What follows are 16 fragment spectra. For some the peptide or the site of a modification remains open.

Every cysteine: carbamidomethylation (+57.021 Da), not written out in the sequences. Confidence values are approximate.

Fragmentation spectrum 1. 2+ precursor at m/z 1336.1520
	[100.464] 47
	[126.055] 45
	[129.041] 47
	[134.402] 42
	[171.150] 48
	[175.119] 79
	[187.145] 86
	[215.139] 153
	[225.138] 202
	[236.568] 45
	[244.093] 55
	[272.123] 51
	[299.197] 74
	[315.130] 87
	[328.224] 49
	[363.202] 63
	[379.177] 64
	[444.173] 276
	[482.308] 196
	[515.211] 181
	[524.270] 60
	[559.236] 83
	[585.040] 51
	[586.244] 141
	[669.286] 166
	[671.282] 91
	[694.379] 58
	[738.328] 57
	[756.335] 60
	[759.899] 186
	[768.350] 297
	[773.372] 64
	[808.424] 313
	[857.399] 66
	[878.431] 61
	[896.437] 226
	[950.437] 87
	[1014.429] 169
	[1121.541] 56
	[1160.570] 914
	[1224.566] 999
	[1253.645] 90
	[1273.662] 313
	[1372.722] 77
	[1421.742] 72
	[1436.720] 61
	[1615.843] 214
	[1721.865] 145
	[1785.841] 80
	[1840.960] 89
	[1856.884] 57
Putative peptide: TIIDNTDLGYEVLPINTQYEGM[+15.9949]R
Assignment confidence: 0.90
Order not fixed by the main ion series: T1-I2, D4-D7, G9-E11, V12-L13, P14-I15, N16-Q18, Y19-E20, G21-M22
Fragment annotation:
  175.12 y1
  187.15 a2
  215.14 b2
  328.22 b3
  379.18 y3
  671.28 y5
  756.34 b7-NH3
  773.37 b7
  950.44 y8-CH4SO
  1014.43 y8
  1160.57 y10-CH4SO
  1224.57 y10
  1372.72 y12-CH4SO
  1436.72 y12
  1785.84 y15

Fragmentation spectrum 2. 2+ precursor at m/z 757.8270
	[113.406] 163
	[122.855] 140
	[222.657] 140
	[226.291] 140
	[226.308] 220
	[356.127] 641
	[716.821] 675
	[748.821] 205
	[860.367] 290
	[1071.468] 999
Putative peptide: QPM[+15.9949]APNPCEANGGR
Assignment confidence: 0.60
Fragment annotation:
  356.13 b3-NH3
  748.82 precursor-H2O++
  860.37 y8
  1071.47 y10

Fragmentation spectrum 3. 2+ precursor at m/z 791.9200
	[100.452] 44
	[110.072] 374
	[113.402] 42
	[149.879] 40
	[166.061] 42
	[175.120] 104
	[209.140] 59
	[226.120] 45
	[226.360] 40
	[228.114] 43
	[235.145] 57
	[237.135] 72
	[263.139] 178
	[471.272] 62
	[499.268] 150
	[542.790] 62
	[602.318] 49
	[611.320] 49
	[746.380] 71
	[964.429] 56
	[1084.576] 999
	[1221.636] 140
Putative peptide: YVVHPQISALNADR
Assignment confidence: 0.90
Order not fixed by the main ion series: Y1-V2, P5-I7, S8-D13
Fragment annotation:
  110.07 imm. H
  175.12 y1
  209.14 int. VH-CO
  226.12 int. PQ
  235.15 a2
  237.14 int. VH
  263.14 b2
  471.27 a4
  499.27 b4
  542.79 y10++
  602.32 y11-H2O++
  611.32 y11++
  746.38 y7
  1084.58 y10
  1221.64 y11

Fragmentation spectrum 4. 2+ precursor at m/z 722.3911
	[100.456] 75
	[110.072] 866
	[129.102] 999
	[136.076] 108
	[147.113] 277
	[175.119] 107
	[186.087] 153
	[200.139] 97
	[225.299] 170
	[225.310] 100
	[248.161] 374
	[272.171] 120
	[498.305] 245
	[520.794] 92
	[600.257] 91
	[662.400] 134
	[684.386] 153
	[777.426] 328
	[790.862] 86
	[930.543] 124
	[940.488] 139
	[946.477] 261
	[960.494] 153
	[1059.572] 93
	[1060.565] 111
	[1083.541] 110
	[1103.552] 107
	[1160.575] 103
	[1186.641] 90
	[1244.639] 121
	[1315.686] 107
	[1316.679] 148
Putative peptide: KANAVFEWHITK
Assignment confidence: 0.99
Order not fixed by the main ion series: N3-A4, F6-E7
Fragment annotation:
  110.07 imm. H
  129.10 y1-H2O
  147.11 y1
  186.09 int. AN
  200.14 b2
  248.16 y2
  498.31 y4
  600.26 int. FEWH
  684.39 y5
  946.48 b8
  960.49 y7
  1059.57 y8
  1083.54 b9
  1244.64 y10
  1315.69 y11
  1316.68 y11 13C

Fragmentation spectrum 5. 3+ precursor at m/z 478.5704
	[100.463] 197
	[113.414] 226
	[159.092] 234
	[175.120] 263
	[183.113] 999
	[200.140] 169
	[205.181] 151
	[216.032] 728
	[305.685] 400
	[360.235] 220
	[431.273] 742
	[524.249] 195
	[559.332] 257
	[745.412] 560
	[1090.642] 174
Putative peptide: QVADQM[+15.9949]WQAGKR
Assignment confidence: 0.90
Order not fixed by the main ion series: Q1-M6, G10-K11
Fragment annotation:
  159.09 imm. W
  175.12 y1
  200.14 a2
  360.24 y3
  431.27 y4
  524.25 b5-H2O
  559.33 y5
  745.41 y6

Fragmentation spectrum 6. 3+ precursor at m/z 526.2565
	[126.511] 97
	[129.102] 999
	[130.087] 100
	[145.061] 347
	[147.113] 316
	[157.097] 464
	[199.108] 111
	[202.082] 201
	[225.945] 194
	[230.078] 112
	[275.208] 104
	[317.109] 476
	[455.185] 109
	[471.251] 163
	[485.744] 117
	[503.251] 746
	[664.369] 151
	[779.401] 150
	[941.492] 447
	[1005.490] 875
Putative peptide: VGVSGGDPEDM[+15.9949]EIKK
Assignment confidence: 0.90
Order not fixed by the main ion series: V1-G2, V3-D7, P8-E9, M11-I13
Fragment annotation:
  129.10 a2
  130.09 y1-NH3
  145.06 int. SG
  147.11 y1
  157.10 b2
  202.08 int. SGG
  230.08 int. GGD
  275.21 y2
  317.11 int. SGGD
  471.25 y8-CH4SO++
  503.25 y8++
  664.37 y5
  779.40 y6
  941.49 y8-CH4SO
  1005.49 y8

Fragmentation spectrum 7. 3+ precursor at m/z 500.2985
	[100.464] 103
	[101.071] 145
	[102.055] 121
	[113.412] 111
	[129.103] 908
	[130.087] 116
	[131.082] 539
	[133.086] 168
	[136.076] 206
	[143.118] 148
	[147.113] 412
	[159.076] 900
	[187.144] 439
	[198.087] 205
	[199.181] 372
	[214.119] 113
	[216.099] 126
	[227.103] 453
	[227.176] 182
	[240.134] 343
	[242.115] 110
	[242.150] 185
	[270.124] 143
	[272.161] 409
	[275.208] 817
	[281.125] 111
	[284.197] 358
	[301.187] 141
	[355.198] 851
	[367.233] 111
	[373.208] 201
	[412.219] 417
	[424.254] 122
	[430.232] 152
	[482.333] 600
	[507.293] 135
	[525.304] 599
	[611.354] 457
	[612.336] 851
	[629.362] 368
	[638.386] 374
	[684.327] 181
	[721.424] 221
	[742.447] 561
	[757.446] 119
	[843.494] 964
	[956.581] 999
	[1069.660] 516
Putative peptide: TGTGLLLTLQPEKK
Assignment confidence: 0.99
Order not fixed by the main ion series: T1-G2, T3-L5, Q10-E12
Fragment annotation:
  101.07 imm. Q
  102.06 imm. E
  129.10 y1-H2O
  130.09 y1-NH3
  131.08 a2
  147.11 y1
  159.08 b2
  198.09 int. GTG-H2O
  199.18 int. LL-CO
  216.10 int. GTG
  227.10 int. PE
  227.18 int. LL
  242.12 b3-H2O
  242.15 y4-H2O++
  272.16 int. TGL
  275.21 y2
  284.20 int. GLL
  355.20 int. PEK
  412.22 b5-H2O
  430.23 b5
  525.30 b6-H2O
  611.35 y5-H2O
  612.34 y5-NH3
  629.36 y5
  638.39 b7-H2O
  742.45 y6
  757.45 b8
  843.49 y7
  956.58 y8
  1069.66 y9

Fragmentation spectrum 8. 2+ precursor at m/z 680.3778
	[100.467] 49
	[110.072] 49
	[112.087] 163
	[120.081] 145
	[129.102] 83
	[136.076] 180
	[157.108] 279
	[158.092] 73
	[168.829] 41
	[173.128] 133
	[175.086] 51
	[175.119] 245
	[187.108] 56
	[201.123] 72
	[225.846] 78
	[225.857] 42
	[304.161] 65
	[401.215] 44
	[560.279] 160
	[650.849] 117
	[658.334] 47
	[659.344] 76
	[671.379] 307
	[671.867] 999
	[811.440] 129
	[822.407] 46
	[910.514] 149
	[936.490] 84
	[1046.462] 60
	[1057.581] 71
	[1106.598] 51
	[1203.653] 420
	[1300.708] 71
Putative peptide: RPAVSAASAVFAGR
Assignment confidence: 0.99
Order not fixed by the main ion series: A3-V4, S5-A9, A12-G13
Fragment annotation:
  112.09 imm. R-NH3
  120.08 imm. F
  157.11 y1-H2O
  158.09 y1-NH3
  175.12 y1
  187.11 int. VS
  671.38 precursor-H2O++
  671.87 precursor-NH3++
  811.44 b9
  910.51 b10
  936.49 y10
  1057.58 b11
  1106.60 y12
  1203.65 y13

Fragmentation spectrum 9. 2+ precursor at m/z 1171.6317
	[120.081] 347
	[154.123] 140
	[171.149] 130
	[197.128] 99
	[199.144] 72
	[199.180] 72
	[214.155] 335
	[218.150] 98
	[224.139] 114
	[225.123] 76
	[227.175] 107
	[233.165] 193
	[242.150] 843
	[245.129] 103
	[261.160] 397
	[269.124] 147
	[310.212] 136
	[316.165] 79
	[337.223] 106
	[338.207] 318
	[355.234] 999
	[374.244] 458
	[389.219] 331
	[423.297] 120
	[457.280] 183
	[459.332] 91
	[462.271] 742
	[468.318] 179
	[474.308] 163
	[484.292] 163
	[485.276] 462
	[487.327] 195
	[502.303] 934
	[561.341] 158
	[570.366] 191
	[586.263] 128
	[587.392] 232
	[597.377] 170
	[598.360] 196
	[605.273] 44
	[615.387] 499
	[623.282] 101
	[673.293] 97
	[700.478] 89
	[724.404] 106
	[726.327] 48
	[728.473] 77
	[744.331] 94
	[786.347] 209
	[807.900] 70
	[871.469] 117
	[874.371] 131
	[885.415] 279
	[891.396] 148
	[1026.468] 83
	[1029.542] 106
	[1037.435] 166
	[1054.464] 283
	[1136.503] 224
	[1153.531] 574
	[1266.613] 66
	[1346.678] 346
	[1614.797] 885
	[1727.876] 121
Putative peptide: QLIFIIPGNPGYSAFYVPFAK
Assignment confidence: 0.99
Order not fixed by the main ion series: Q1-L2, P7-N9, P10-Y12, S13-A14, P18-F19, A20-K21
Fragment annotation:
  120.08 imm. F
  197.13 int. VP
  199.18 int. LI-CO
  214.16 a2
  218.15 y2
  224.14 b2-H2O
  225.12 b2-NH3
  227.18 int. LI
  233.17 int. IF-CO
  242.15 b2
  245.13 int. PF
  261.16 int. IF
  269.12 int. PGN
  316.17 int. PFA
  337.22 b3-H2O
  338.21 b3-NH3
  355.23 b3
  374.24 int. LIF
  462.27 y4
  474.31 a4
  484.29 b4-H2O
  485.28 b4-NH3
  487.33 int. LIFI
  502.30 b4
  561.34 y5
  586.26 int. PGNPGY
  587.39 a5
  597.38 b5-H2O
  598.36 b5-NH3
  615.39 b5
  623.28 int. PGYSAF
  700.48 a6
  724.40 y6
  728.47 b6
  807.90 y15++
  871.47 y7
  1029.54 y9
  1346.68 y12
  1614.80 y15
  1727.88 y16

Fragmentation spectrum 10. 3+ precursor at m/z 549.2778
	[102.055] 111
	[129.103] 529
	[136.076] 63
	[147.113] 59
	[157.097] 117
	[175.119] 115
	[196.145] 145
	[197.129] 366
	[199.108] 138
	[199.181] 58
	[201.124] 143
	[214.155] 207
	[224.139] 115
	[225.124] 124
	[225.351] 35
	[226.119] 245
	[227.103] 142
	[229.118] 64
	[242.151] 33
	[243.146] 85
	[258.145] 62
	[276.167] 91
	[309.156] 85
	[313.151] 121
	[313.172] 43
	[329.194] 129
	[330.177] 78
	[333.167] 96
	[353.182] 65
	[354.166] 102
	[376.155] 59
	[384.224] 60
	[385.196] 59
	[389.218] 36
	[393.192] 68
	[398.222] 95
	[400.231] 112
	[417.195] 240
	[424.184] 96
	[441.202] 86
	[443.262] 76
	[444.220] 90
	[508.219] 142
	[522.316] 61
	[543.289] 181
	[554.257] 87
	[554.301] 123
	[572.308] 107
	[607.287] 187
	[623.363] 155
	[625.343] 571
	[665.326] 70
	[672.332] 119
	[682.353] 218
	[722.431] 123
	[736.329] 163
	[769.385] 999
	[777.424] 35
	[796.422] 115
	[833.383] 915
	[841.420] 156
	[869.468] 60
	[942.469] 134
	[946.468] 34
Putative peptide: QLESNKIPEVDM[+15.9949]AR
Assignment confidence: 0.99
Order not fixed by the main ion series: Q1-L2, E3-K6, M12-A13
Fragment annotation:
  102.06 imm. E
  175.12 y1
  214.16 a2
  224.14 b2-H2O
  225.12 b2-NH3
  242.15 b2
  329.19 y3-CH4SO
  330.18 int. SNK
  353.18 b3-H2O
  354.17 b3-NH3
  385.20 y7-CH4SO++
  393.19 y3
  398.22 b7-H2O++
  417.20 y7++
  441.20 b4-NH3
  443.26 int. SNKI
  444.22 y4-CH4SO
  508.22 y4
  543.29 y5-CH4SO
  554.26 b5-H2O
  607.29 y5
  672.33 y6-CH4SO
  682.35 b6-H2O
  736.33 y6
  769.39 y7-CH4SO
  796.42 b7-NH3
  833.38 y7
  946.47 y8

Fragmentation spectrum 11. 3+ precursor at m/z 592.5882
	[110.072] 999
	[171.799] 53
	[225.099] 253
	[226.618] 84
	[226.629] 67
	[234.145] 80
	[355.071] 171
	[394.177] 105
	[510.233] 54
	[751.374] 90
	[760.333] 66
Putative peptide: HSVGELQHM[+15.9949]M[+15.9949]AECSK
Assignment confidence: 0.90
Order not fixed by the main ion series: H1-S2, V3-E5, L6-Q7, H8-E12, S14-K15
Fragment annotation:
  110.07 imm. H
  225.10 b2
  234.15 y2
  394.18 y3
  510.23 b5
  751.37 b7

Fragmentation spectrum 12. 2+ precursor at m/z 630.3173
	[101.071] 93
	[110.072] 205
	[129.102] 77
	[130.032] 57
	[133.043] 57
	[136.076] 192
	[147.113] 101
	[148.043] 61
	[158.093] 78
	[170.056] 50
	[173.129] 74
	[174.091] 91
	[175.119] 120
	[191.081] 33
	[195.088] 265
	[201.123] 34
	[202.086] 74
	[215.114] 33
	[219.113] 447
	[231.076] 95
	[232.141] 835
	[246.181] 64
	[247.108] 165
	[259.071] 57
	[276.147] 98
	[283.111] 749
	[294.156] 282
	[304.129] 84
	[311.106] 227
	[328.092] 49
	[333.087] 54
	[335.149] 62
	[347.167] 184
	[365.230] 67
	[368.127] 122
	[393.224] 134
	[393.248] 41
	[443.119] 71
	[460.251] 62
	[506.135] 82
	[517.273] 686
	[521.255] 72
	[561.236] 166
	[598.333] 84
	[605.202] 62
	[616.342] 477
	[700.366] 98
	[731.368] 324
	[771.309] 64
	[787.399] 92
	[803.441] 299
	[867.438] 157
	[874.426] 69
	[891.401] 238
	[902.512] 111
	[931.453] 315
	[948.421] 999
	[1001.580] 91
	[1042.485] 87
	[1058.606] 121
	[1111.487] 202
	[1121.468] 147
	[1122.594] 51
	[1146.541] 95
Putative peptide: ISQGSSGSYFVK
Assignment confidence: 0.90
Order not fixed by the main ion series: G7-Y9
Fragment annotation:
  101.07 imm. Q
  129.10 y1-H2O
  136.08 imm. Y
  147.11 y1
  173.13 a2
  201.12 b2
  246.18 y2
  393.25 y3
  521.26 y10-H2O++
  700.37 y6
  787.40 y7
  874.43 y8
  931.45 y9
  1042.49 y10-NH3
  1146.54 y11

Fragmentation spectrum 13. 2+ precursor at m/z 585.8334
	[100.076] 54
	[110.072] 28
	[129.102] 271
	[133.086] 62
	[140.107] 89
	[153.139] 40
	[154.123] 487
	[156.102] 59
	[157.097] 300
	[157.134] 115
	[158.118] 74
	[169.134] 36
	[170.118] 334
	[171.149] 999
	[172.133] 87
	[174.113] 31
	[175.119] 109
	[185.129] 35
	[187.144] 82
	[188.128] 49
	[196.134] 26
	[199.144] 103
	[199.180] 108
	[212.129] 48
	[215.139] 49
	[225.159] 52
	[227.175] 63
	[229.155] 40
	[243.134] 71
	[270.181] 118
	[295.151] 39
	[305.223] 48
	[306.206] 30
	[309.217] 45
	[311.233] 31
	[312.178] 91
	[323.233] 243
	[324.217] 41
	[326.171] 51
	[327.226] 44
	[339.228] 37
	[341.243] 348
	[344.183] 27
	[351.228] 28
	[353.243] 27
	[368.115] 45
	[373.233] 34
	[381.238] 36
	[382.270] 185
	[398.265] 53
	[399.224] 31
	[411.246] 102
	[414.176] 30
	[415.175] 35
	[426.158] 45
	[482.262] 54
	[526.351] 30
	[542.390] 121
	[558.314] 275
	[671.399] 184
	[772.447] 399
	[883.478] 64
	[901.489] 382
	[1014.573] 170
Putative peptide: VGLEPVSKWR
Assignment confidence: 0.90
Order not fixed by the main ion series: V1-G2, P5-W9
Fragment annotation:
  129.10 a2
  157.10 b2
  175.12 y1
  270.18 b3
  326.17 int. EPV
  399.22 b4
  558.31 y4-H2O
  772.45 y6
  883.48 y7-H2O
  901.49 y7
  1014.57 y8

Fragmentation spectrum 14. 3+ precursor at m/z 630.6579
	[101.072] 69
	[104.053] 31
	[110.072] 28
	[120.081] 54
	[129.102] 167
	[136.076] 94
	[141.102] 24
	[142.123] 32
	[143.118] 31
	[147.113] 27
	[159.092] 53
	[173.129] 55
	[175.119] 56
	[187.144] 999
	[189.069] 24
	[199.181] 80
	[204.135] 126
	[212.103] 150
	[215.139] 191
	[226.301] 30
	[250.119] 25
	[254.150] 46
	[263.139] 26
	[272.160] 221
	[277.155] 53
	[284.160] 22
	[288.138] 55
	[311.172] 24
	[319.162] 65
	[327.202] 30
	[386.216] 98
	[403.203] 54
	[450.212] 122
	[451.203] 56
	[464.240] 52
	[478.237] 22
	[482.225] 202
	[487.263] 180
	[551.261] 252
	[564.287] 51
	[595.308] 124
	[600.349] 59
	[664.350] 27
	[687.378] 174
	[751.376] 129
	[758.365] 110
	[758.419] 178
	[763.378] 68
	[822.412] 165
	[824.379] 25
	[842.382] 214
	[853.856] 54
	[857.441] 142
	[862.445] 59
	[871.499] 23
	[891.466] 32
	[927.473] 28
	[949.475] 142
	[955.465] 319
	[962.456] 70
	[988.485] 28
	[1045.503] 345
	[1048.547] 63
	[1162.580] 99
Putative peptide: GVM[+15.9949]ISHSNIIASITGM[+15.9949]AR
Assignment confidence: 0.90
Order not fixed by the main ion series: G1-N8, G15-A17
Fragment annotation:
  104.05 imm. M
  110.07 imm. H
  129.10 a2
  175.12 y1
  254.15 int. IAS-H2O
  272.16 int. IAS
  386.22 y4-CH4SO
  450.21 y4
  478.24 b9++
  487.26 y5-CH4SO
  551.26 y5
  600.35 y6-CH4SO
  664.35 y6
  687.38 y7-CH4SO
  751.38 y7
  758.42 y8-CH4SO
  822.41 y8
  824.38 b8-H2O
  842.38 b8
  871.50 y9-CH4SO
  891.47 b9-CH4SO
  927.47 a9
  955.47 b9

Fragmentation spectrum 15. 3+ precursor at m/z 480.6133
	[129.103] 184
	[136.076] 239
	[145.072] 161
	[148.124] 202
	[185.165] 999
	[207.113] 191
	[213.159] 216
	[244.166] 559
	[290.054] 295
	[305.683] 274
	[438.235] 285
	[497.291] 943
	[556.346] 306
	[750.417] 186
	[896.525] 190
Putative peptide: IVYAPPKDPSKPK
Assignment confidence: 0.90
Order not fixed by the main ion series: I1-V2, Y3-A4, P6-D8, P9-K11, P12-K13
Fragment annotation:
  129.10 y1-H2O
  136.08 imm. Y
  185.17 a2
  213.16 b2
  244.17 y2
  438.24 int. PPKD
  497.29 y9++
  556.35 y5
  896.53 y8

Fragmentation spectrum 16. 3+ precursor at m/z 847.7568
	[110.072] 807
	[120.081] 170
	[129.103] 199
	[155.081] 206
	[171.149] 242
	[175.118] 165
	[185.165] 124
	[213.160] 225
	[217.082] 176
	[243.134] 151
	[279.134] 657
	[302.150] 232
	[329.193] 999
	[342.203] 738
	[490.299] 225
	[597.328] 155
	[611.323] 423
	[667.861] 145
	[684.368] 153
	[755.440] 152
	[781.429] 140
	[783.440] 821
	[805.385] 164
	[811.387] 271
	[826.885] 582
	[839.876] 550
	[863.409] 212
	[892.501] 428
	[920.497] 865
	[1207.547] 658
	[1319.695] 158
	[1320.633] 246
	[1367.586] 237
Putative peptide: LRDEAVVHPGFLSQEEEDTLTR
Assignment confidence: 0.90
Order not fixed by the main ion series: L1-V6, P9-F11, S13-E15, E16-D18, T19-T21
Fragment annotation:
  110.07 imm. H
  120.08 imm. F
  155.08 int. PG
  175.12 y1
  217.08 int. DT
  302.15 int. PGF
  490.30 y4
  611.32 b11++
  667.86 b12++
  684.37 b6
  755.44 a7
  783.44 b7
  811.39 y14++
  863.41 y7
  892.50 a8
  920.50 b8
  1207.55 y10
  1320.63 y11

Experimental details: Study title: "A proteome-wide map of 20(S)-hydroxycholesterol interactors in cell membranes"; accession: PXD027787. The analysed material came from Mus musculus. Conditions of this sample: strain: NIH3T3; material: cell lysate; extract: biotinylated 20(S)-hydroxycholesterol probe pulldown. The sample was digested using trypsin. Fragmentation | HCD.